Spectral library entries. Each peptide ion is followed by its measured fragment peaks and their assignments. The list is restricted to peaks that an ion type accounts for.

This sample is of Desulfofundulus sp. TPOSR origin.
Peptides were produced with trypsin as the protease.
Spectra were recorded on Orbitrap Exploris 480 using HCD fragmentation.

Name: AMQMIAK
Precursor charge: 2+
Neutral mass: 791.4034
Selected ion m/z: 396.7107
peak_mz    Abund      ion
================================
721.377    25         y6
590.334    83         y5
573.310    64         y5-NH3
462.277    38         y4
444.231    12         internal-QMIA
331.236    22         y3
331.146    11         b3
218.151    38         y2
203.086    22         b2
175.091    100        a2
147.114    28         y1
129.103    52         y1-H2O
104.053    18         immonium M
101.071    21         immonium Q
Estimated probability: 0.99